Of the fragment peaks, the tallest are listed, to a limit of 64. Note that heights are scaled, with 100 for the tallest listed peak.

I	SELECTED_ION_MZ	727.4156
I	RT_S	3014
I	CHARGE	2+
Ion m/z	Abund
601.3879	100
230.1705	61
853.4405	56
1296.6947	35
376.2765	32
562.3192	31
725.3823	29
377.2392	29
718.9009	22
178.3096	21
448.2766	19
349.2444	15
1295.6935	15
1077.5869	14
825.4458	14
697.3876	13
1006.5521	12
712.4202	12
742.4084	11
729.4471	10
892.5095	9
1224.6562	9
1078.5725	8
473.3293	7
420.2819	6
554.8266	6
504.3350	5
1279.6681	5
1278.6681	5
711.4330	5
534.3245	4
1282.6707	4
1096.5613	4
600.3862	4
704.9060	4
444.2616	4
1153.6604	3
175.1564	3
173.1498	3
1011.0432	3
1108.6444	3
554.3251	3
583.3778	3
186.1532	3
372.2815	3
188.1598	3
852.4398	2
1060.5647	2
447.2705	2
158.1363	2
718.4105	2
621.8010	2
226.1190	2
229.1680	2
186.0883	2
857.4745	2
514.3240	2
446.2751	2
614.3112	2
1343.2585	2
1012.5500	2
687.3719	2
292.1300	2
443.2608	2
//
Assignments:
mz,ion
376.2765,y_1+ +K[+229.1629]
504.3350,y_2+ +Q
601.3879,y_3+ +P
729.4471,y_4+ +Q
892.5095,y_5+ +Y
1006.5521,y_6+ +N
1077.5869,y_7+ +A
377.2392,b_1+ +[+229.1629]-F
448.2766,b_2+ +A
562.3192,b_3+ +N
725.3823,b_4+ +Y
853.4405,b_5+ +Q
583.3778,y_3-H2O+
711.4330,y_4-H2O+
712.4202,y_4-NH3+
1060.5647,y_7-NH3+
349.2444,a_1+
420.2819,a_2+
534.3245,a_3+
697.3876,a_4+
825.4458,a_5+
718.4105,parent-H2O++
718.9009,parent-NH3++
186.0883,int. AN
226.1190,int. QP
292.1300,int. YQ
230.1705,cleaved tag
Ranking: {"[+229.1629]-FANYQPQK[+229.1629]": "confident, 99%"}
Mods: a TMT 6/10/11-plex tag on the N-terminus and a TMT 6/10/11-plex tag on K8; Theoretical neutral mass: 1452.8131 Da; Share of listed intensity explained: 73%; Taxon: Arabidopsis thaliana

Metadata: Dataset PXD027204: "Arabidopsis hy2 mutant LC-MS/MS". The material is from Arabidopsis thaliana. Sample conditions: strain: Col-4; material: seedlings; genotype: wild type; medium: half-strength Murashige and Skoog, 1% sucrose, agar; fraction: 5. Digestion: trypsin. Tandem mass spectra were obtained on Orbitrap Fusion Lumos by means of HCD fragmentation.